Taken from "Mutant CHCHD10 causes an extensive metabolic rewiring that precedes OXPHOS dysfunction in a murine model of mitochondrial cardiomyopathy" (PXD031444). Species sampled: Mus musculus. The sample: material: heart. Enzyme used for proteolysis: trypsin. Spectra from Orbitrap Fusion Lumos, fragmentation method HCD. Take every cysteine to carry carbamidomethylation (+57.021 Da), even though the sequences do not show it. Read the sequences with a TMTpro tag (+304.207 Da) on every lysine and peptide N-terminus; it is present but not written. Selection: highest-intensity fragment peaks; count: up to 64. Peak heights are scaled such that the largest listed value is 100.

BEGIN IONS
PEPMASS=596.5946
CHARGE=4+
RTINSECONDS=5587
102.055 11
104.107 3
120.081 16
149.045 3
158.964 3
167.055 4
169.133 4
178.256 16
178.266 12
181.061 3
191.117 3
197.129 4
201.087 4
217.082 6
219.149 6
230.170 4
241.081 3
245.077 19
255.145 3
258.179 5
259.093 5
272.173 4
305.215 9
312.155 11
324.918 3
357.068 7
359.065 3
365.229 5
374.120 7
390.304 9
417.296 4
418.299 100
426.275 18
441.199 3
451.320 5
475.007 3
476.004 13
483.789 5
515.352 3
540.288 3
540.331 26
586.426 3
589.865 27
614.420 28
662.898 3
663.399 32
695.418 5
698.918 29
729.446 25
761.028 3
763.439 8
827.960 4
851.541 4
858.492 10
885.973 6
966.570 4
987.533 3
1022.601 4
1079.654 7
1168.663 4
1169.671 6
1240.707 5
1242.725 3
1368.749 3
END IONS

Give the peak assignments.
m/z 272.173: y2 +PR
m/z 851.541: y4 +FK
m/z 426.275: y4(2+)
m/z 966.570: y5 +D
m/z 483.789: y5(2+)
m/z 1079.654: y6 +I
m/z 540.331: y6(2+)
m/z 589.865: y7(2+) +V
m/z 663.399: y8(2+) +F
m/z 698.918: y9(2+) +A
m/z 763.439: y10(2+) +E
m/z 827.960: y11(2+) +E
m/z 418.299: b1 +L
m/z 515.352: b2 +P
m/z 614.420: b3 +V
m/z 729.446: b4 +D
m/z 858.492: b5 +E
m/z 987.533: b6 +E
m/z 255.145: y2-NH3
m/z 390.304: a1
m/z 586.426: a3
m/z 169.133: internal PV-CO
m/z 197.129: internal PV
m/z 201.087: internal EA
m/z 217.082: internal DE-CO
m/z 241.081: internal EE-H2O
m/z 245.077: internal DE
m/z 259.093: internal EE
m/z 312.155: internal PVD
m/z 374.120: internal DEE
m/z 441.199: internal PVDE
m/z 102.055: Imm-E
m/z 120.081: Imm-F
m/z 305.215: cleaved tag

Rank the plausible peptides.
- LPVDEEAFVIDFKPR, 99%

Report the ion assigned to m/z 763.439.
m/z 763.439 corresponds to y10(2+), i.e. the last 10 residues (EAFVIDFKPR), charge 2+.

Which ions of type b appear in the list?
b1, b2, b3, b4, b5 and b6.

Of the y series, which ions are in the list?
y2, y4, y5, y6, y7, y8, y9, y10 and y11.